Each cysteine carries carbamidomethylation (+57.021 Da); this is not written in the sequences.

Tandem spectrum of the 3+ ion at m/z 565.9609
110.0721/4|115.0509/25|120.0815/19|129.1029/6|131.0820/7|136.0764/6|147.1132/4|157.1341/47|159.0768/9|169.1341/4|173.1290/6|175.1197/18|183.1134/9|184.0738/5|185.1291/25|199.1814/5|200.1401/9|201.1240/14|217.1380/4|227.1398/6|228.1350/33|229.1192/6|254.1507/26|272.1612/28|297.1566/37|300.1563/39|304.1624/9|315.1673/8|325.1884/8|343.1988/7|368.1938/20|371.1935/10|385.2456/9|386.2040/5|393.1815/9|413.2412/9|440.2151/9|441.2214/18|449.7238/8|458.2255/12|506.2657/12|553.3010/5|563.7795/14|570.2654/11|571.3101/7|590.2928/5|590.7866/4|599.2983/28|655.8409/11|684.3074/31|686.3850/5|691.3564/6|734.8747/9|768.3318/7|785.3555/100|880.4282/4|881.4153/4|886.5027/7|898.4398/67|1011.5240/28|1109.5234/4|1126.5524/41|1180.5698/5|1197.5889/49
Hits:
  [+43.0058]-ALSAIADLLTNEHER	99%
Molecular formula: C71H118N22O26; Calculated mass: 1694.8588 Da; Error: +1.2 ppm; Explained intensity: 90%; Source protein: Catenin delta-1 (CTNND1, O60716); Organism: Homo sapiens; Precursor neutral mass: 1694.861 Da; Order not fixed by the main ion series: none
Fragment matches: [(110.07, "Imm-H"), (115.05, "b1"), (131.08, "internal SA-CO"), (157.13, "internal AI-CO"), (159.08, "internal SA"), (173.13, "internal LS-CO"), (175.12, "y1"), (183.11, "internal LS-H2O"), (185.13, "internal AI"), (200.14, "a2"), (201.12, "internal LS"), (228.14, "b2"), (229.12, "internal DL"), (254.15, "internal LSA-H2O"), (272.16, "internal LSA"), (297.16, "b3-H2O"), (300.16, "internal IAD"), (304.16, "y2"), (315.17, "b3"), (343.20, "internal SAIA"), (368.19, "b4-H2O"), (371.19, "internal AIAD"), (385.25, "internal LSAI"), (386.20, "b4"), (393.18, "y6(2+)"), (413.24, "internal IADL"), (441.22, "y3"), (449.72, "y7(2+)"), (458.23, "internal LTNE"), (506.27, "y8(2+)"), (563.78, "y9(2+)"), (570.27, "y4"), (590.29, "y10-H2O(2+)"), (590.79, "y10-NH3(2+)"), (599.30, "y10(2+)"), (655.84, "y11(2+)"), (684.31, "y5"), (691.36, "y12(2+)"), (734.87, "y13(2+)"), (768.33, "y6-NH3"), (785.36, "y6"), (880.43, "y7-H2O"), (881.42, "y7-NH3"), (898.44, "y7"), (1011.52, "y8"), (1109.52, "y9-NH3"), (1126.55, "y9"), (1180.57, "y10-NH3"), (1197.59, "y10")]

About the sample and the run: The origin of the sample is Homo sapiens. Sample details: material: bladder tissue; method: LC-MS/MS, Q Exactive HF. Proteins were proteolysed with trypsin. For these spectra the fragmentation method was HCD.